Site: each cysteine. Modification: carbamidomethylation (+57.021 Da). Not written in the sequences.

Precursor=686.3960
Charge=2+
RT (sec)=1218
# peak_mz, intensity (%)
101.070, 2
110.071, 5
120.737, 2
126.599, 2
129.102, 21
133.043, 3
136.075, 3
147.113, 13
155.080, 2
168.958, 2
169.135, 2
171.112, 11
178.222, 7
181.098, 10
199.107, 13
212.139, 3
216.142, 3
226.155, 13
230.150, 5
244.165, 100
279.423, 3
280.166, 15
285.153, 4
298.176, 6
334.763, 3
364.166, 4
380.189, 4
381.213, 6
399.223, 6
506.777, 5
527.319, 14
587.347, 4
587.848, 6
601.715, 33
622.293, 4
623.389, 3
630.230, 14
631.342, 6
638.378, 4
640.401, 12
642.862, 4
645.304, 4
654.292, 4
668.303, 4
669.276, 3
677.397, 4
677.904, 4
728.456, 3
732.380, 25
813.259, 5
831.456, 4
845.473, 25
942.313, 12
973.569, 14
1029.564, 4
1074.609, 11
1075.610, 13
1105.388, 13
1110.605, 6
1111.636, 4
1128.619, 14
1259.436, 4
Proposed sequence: PTVTKITGGSSVPK 99%
Calculated mass: 1370.7769 Da
Precursor error: +0.4 ppm
Share of listed intensity explained: 67%
Cleavages seen: 9 of 13
Measured neutral mass: 1370.777 Da
Cleavage: one end was not made by the enzyme
Ion assignments:
* 129.10 = y1-H2O
* 147.11 = y1
* 171.11 = a2
* 181.10 = b2-H2O
* 199.11 = b2
* 212.14 = TK-H2O internal
* 226.16 = y2-H2O
* 230.15 = TK internal
* 244.17 = y2
* 280.17 = b3-H2O
* 298.18 = b3
* 381.21 = b4-H2O
* 399.22 = b4
* 527.32 = b5
* 587.35 = y12++
* 631.34 = y7
* 640.40 = b6
* 677.40 = parent-H2O++
* 677.90 = parent-H2O++ 13C
* 732.38 = y8
* 845.47 = y9
* 973.57 = y10
* 1029.56 = b11
* 1074.61 = y11
* 1075.61 = y11 13C
* 1110.61 = b12-H2O
* 1128.62 = b12

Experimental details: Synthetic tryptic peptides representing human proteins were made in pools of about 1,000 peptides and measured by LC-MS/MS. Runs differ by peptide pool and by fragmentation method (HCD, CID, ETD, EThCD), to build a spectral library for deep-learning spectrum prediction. Sample conditions: run type: standard; material: synthetic tryptic peptide pool. Data were collected with HCD fragmentation on Orbitrap Fusion ETD. Material: synthetic peptides.